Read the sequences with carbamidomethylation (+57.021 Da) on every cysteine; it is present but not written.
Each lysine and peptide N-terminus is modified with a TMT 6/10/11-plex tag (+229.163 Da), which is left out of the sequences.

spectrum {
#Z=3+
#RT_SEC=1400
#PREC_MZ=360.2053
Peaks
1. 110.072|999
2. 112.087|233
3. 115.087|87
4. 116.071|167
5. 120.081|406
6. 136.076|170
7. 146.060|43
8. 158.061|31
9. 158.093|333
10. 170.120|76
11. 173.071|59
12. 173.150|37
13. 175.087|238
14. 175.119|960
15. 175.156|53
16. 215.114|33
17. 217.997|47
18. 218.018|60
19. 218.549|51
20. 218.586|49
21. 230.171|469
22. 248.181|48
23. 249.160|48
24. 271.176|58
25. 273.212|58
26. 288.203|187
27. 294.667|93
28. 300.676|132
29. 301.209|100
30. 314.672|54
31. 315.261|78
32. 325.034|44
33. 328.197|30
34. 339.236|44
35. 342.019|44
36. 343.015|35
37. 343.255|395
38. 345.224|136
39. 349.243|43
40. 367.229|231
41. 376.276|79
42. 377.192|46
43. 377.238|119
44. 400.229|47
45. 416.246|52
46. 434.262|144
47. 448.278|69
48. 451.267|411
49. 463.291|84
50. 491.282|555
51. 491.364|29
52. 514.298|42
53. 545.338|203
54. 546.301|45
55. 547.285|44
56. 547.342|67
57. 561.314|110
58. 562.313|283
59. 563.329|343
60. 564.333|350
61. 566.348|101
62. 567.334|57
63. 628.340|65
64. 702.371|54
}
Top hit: FGGHYLR (99%)
Modifications: only the fixed ones; Source protein: Pleckstrin homology domain-containing family G member 5 (Plekhg5, Q6RFZ7); Residues: 174-180
Fragment annotation: immonium H (110.072), immonium R-NH3 (112.087), immonium F (120.081), immonium Y (136.076), y1-NH3 (158.093), y1 (175.119), intact tag (230.171), y2-NH3 (271.176), y2 (288.203), y4^2+ (294.667), b4^2+ (314.672), a1 (349.243), b1 (377.238), b2-H2O (416.246), b2 (434.262), y3 (451.267), a3 (463.291), b3 (491.282), b4 (628.340), y6 (702.371)

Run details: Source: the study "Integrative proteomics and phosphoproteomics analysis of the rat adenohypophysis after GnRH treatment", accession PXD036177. Organism(s): Rattus norvegicus. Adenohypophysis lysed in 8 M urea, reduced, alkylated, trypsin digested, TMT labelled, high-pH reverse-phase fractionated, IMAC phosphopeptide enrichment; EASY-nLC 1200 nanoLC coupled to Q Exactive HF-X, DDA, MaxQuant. The sample: material: adenohypophysis; multiplexed conditions: negative control and GnRH (gonadorelin) treated. Protease used: trypsin. Peptides were fragmented with HCD.